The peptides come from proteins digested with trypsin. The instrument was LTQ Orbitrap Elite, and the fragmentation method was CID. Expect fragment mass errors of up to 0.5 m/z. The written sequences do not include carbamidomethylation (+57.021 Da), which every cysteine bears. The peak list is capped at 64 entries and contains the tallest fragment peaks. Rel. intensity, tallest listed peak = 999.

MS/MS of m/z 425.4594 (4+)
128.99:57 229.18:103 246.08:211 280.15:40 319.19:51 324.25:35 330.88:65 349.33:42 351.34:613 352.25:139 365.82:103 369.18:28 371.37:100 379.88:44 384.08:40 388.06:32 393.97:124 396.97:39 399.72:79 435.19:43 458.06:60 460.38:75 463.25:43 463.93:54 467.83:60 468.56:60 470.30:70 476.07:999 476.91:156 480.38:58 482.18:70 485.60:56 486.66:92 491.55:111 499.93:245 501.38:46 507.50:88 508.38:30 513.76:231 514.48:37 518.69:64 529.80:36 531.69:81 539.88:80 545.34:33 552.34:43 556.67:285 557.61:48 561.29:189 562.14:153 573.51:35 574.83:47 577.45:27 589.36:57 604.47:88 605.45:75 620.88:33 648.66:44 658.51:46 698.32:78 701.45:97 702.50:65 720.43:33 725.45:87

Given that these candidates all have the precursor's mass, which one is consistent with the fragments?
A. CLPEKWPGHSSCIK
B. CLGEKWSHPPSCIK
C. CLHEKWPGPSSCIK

CLGEKWSHPPSCIK, labeled B. The b and y ions that match come to 10 for A, 18 for B and 8 for C.

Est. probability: 0.99
Marked peaks:
mz,ion
476.07,y12^3
351.34,y6^2
556.67,y9^2
499.93,b8^2
513.76,y13^3
371.37,y9^3
701.45,y6
507.50,y4
604.47,y5
460.38,b4
508.38,y4+i